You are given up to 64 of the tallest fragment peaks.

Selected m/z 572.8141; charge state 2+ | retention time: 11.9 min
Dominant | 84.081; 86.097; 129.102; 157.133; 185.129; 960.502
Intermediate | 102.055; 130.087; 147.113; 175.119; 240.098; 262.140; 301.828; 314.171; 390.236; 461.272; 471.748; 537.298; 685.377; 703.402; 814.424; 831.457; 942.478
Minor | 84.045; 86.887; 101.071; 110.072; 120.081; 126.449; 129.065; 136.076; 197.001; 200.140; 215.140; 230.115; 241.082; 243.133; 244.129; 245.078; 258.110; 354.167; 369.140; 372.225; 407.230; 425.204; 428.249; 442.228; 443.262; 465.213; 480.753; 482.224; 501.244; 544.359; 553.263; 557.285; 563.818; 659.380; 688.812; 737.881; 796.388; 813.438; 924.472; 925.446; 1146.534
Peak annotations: 84.045: immonium E-18 | 84.081: immonium K-17 | 86.097: immonium L/I | 101.071: immonium Q | 102.055: immonium E | 129.102: y1-18 | 130.087: y1-17 | 147.113: y1 | 157.133: a2 | 185.129: b2 | 200.140: internal-AK | 215.140: internal-LE-28 | 230.115: internal-EQ-28 | 240.098: internal-EQ-18 | 243.133: internal-LE | 244.129: y2-18 | 258.110: internal-EQ | 262.140: y2 | 314.171: b3 | 372.225: y3-18 | 390.236: y3 | 407.230: y7-18^2 | 425.204: b4-17 | 428.249: internal-LAKD | 442.228: b4 | 443.262: y4-18 | 461.272: y4 | 471.748: y8-18^2 | 480.753: y8^2 | 537.298: y9^2 | 553.263: b5-18 | 703.402: y6 | 814.424: y7-17 | 831.457: y7 | 960.502: y8
Proposed peptide: ALEQELAKDK
How sure: firm, 99%
Modifications: none | Calculated mass: 1143.6136 Da | Explained intensity: 84% | Bond coverage: 8 of 9 | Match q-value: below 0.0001 | Protein: Anthranilate synthase (SMACR_08688, A0A8S8ZG58) | Protein's organism: Sordaria macrospora | Neutral mass: 1143.614 Da

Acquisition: The material is from Sordaria macrospora. The sample: strain: R19027 (wild type); genotype: wild type; genome: PRJNA391581; material: mycelium; time: 7 days; medium: BMM liquid medium; method: trypsin digestion, pH 8. Protease used: trypsin.